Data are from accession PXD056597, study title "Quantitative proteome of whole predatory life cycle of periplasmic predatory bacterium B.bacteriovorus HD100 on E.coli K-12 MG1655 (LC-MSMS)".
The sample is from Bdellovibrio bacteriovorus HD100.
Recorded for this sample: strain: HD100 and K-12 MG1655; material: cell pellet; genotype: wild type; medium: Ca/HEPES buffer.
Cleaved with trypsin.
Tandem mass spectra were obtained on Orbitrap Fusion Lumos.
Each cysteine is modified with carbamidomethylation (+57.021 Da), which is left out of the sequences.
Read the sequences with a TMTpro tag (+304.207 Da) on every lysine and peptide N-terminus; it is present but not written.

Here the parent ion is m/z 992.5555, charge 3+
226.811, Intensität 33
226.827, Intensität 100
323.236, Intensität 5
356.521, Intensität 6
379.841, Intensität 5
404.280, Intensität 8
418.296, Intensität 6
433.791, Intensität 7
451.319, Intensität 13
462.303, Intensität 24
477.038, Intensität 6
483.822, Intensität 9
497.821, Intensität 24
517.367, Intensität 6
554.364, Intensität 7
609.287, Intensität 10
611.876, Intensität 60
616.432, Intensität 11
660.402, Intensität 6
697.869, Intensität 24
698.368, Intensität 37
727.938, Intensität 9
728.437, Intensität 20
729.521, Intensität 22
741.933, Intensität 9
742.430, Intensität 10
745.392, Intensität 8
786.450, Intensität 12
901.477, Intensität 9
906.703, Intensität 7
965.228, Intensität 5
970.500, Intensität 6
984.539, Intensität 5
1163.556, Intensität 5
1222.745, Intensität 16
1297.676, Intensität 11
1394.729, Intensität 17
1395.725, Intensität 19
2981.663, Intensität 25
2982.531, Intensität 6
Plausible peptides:
1. VLVLHGAIDPYVPPAEVDGFMK [confident, 99%]
Modifications: only the fixed ones | Molecular formula: C127[13C]14H221N27[15N]4O36S | Calculated mass: 2974.6487 Da | Matched intensity: 58% | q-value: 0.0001 | Stretches of unproven order: P14-V17, G19-M21
Peak labels: 451.319: y1; 786.450: y4; 901.477: y5; 1297.676: y9; 1394.729: y10; 697.869: y10^2; 404.280: b1; 517.367: b2; 616.432: b3; 729.521: b4; 433.791: b5^2; 462.303: b6^2; 497.821: b7^2; 554.364: b8^2; 1222.745: b9; 611.876: b9^2; 660.402: b10^2; 741.933: b11^2; 609.287: PPAEVD internal; 698.368: y10^2 M+1; 742.430: b11^2 M+1; 1395.725: y10 M+1